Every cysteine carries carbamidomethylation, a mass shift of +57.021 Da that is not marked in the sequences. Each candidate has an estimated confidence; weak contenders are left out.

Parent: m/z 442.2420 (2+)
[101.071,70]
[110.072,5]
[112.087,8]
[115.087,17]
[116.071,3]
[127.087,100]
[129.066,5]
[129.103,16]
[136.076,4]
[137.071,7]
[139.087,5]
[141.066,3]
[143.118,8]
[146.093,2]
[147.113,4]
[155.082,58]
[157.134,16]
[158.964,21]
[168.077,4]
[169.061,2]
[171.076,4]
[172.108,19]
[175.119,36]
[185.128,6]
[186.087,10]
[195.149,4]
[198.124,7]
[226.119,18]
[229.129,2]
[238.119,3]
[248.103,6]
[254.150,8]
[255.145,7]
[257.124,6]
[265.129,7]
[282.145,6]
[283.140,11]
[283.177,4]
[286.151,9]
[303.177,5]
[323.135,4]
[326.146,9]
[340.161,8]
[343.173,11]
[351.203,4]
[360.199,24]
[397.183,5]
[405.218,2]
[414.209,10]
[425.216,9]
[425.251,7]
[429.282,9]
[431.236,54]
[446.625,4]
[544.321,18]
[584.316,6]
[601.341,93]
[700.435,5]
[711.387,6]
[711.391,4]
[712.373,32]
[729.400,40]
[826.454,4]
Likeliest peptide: GPQGIAGQR
Probability: 50%
Competing matches: GPQGLAGQR, 50%
Precursor neutral mass: 882.469 Da
Ions assigned (top candidate): 101.071 -> immonium Q; 112.087 -> immonium R-NH3; 127.087 -> a2; 129.066 -> internal-AG; 137.071 -> b2-H2O; 155.082 -> b2; 157.134 -> internal-IA-CO; 175.119 -> y1; 185.128 -> internal-IA; 186.087 -> internal-QG; 198.124 -> internal-PQ-CO; 226.119 -> internal-PQ; 255.145 -> a3; 257.124 -> internal-AGQ; 265.129 -> b3-H2O; 283.140 -> b3; 286.151 -> y2-NH3; 303.177 -> y2; 323.135 -> b4-NH3; 340.161 -> b4; 343.173 -> y3-NH3; 360.199 -> y3; 405.218 -> y8-NH3^2; 414.209 -> y4-NH3; 431.236 -> y4; 544.321 -> y5; 584.316 -> y6-NH3; 601.341 -> y6; 712.373 -> y7-NH3; 729.400 -> y7; 826.454 -> y8

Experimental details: Sample species: Equus caballus. Conditions of this sample: material: superficial digital flexor tendon fascicles; time: foetus (6-9 months gestation). Digestion: trypsin. The instrument was Q Exactive.